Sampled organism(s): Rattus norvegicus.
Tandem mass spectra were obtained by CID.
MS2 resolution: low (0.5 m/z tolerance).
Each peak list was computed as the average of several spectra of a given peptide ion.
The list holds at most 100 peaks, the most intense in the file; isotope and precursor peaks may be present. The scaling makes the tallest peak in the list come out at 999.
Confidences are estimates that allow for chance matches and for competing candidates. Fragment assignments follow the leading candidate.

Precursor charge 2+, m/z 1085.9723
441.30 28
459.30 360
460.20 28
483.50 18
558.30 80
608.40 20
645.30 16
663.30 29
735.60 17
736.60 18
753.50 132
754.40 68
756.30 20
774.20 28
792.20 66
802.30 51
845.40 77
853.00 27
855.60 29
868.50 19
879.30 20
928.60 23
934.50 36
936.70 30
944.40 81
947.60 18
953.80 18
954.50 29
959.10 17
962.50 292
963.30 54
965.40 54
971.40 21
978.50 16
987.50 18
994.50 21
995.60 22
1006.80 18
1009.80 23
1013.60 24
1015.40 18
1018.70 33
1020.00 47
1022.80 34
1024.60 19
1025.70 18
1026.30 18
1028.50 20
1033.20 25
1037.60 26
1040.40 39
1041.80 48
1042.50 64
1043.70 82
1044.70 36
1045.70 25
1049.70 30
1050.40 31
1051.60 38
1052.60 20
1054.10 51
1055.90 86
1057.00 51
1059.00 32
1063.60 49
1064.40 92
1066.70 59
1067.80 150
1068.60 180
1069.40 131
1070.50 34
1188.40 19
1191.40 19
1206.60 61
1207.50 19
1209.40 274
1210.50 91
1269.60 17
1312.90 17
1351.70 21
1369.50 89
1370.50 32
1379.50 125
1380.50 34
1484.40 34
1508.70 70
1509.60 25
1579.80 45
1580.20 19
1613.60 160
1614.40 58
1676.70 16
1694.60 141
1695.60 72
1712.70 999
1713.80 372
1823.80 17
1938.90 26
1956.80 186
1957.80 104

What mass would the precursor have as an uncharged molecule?
2169.930 Da, obtained as 2 × (m/z − 1.00728).

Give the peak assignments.
| m/z | ion |
|---|---|
| 441.30 | y4-H2O |
| 459.30 | y4 |
| 460.20 | y4 isotope |
| 558.30 | y5 |
| 663.30 | b6 |
| 774.20 | b7-H2O |
| 792.20 | b7 |
| 802.30 | y7 |
| 934.50 | a9 |
| 944.40 | b9-H2O |
| 962.50 | b9 |
| 965.40 | y8 |
| 1206.60 | b11 |
| 1207.50 | b11 isotope |
| 1209.40 | y10 |
| 1210.50 | y10 isotope |
| 1351.70 | b12-H2O |
| 1369.50 | b12 |
| 1370.50 | b12 isotope |
| 1379.50 | y12 |
| 1380.50 | y12 isotope |
| 1484.40 | b13 |
| 1508.70 | y13 |
| 1509.60 | y13 isotope |
| 1579.80 | y14 |
| 1613.60 | b14 |
| 1614.40 | b14 isotope |
| 1694.60 | b15-H2O |
| 1695.60 | b15-H2O isotope |
| 1712.70 | b15 |
| 1713.80 | b15 isotope |
| 1938.90 | b17-H2O |
| 1956.80 | b17 |
| 1957.80 | b17 isotope |

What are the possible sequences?
1. VTFDEAEGLDEYDEVPM[+15.9949]PV - 0.99

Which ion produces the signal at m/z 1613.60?
The signal at m/z 1613.60 is annotated b14: the first 14 residues (VTFDEAEGLDEYDE), charge 1+.

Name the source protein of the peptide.
Band 3 anion transport protein (Slc4a1, P23562), residues 909 to 927.

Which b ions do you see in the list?
b6, b7, b9, b11, b12, b13, b14, b15 and b17.

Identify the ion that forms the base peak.
The ion at m/z 1712.70 is b15, corresponding to the first 15 residues (VTFDEAEGLDEYDEV), charge 1+.